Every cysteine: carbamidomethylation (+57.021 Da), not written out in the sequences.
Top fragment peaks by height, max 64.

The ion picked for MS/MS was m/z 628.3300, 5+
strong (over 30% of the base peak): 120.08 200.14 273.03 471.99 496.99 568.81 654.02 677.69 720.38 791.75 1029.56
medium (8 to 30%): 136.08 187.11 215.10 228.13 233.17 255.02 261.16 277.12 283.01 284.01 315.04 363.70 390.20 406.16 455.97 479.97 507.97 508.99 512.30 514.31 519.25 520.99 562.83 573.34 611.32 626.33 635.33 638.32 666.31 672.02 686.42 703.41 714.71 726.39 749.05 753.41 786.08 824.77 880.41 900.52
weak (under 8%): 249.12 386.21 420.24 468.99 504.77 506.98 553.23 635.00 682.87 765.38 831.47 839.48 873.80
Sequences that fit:
* IFEEFVDVQAPREVNIDFQTREATRK: 0.90
Precursor error: +6.2 ppm
Source protein: Regulator of G-protein signaling 8 (RGS8, P57771)
Residues: 108-133
Peak annotations:
- 720.38: y18³⁺
- 677.69: y17³⁺
- 791.75: y20³⁺
- 654.02: y16³⁺
- 568.81: y9²⁺
- 120.08: imm(F)
- 626.33: y10²⁺
- 880.41: b7
- 753.41: y19³⁺
- 666.31: b5
- 233.17: a2
- 406.16: internal FEE
- 261.16: b2
- 519.25: b4
- 824.77: y21³⁺
- 638.32: a5
- 390.20: b3
- 553.23: internal FEEF
- 765.38: b6
- 873.80: y22³⁺
- 386.21: internal QTR
- 682.87: y11²⁺

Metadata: The sample under study is from Homo sapiens. Digestion protease: trypsin. Fragmented by HCD.